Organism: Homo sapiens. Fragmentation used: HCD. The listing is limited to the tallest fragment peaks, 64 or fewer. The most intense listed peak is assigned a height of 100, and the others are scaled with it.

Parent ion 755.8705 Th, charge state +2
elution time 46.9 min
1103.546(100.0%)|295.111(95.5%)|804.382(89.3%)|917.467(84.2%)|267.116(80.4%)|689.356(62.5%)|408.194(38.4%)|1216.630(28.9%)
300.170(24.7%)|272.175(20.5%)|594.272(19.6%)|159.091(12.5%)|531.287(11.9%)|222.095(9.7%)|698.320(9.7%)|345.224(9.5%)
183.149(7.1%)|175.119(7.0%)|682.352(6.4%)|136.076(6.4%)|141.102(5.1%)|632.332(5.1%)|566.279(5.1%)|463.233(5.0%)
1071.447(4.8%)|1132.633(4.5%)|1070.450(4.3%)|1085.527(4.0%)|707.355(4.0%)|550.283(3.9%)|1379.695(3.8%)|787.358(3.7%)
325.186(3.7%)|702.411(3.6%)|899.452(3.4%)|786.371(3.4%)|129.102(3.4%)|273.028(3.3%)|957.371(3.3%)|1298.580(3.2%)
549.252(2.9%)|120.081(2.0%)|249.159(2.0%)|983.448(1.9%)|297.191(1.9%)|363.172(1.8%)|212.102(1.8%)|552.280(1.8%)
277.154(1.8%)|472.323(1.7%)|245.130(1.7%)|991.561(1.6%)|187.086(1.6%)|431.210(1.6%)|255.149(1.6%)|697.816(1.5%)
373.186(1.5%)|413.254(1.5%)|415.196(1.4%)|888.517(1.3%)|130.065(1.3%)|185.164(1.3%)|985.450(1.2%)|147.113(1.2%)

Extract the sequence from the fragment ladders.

Precursor (2+) at m/z 755.8705: neutral mass 1509.726 Da.

Beginning at water plus a proton (19.018), read the y ions from the C-terminus:
y1 175.119: +156.101 = R
y3 345.224: +170.105 = tentatively A + V, or G + L/I, order unknown
y(n) 531.287: +186.063 = tentatively W, or A + D, or E + G, order unknown
y(n) 632.332: +101.045 = T
y(n) 689.356: +57.024 = G
y(n) 804.382: +115.026 = D
y(n) 917.467: +113.085 = L/I
y(n) 1103.546: +186.079 = W
y(n) 1216.630: +113.084 = L/I
y(n) 1379.695: +163.065 = Y
The whole peptide (MH+) lies 131.04 above the last y ion, matching M

b ions read from the N-terminal end; the starting point is a proton (1.007):
b2 295.111: +294.104 = tentatively F + M(+15.99), or M + Y, order unknown
b3 408.194: +113.083 = L/I
b4 594.272: +186.078 = W
b5 707.355: +113.083 = L/I

Combined: MYLWLDGT(186.063 Da)(170.105 Da)R. These steps give only the mass of each gap. Each L may be isoleucine.

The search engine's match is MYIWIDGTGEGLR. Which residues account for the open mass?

The gap of 186.063 is GE, calculated 186.064.
The gap of 170.105 is GL, calculated 170.106.
Calculated mass 1509.729 Da; observed 1509.726 Da.

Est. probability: 99%
Ions assigned: 136.076 immonium Y, 159.091 immonium W, 175.119 y1, 249.159 int. YI-CO, 267.116 a2, 272.175 int. IW-CO, 277.154 int. YI, 295.111 b2, 300.170 int. IW, 345.224 y3, 408.194 b3, 413.254 int. IWI, 415.196 int. WID, 463.233 int. YIW, 531.287 y5, 552.280 y10^2, 566.279 a4, 594.272 b4, 632.332 y6, 689.356 y7, 707.355 b5, 786.371 y8-H2O, 787.358 y8-NH3, 804.382 y8, 899.452 y9-H2O, 917.467 y9, 1085.527 y10-H2O, 1103.546 y10, 1216.630 y11, 1379.695 y12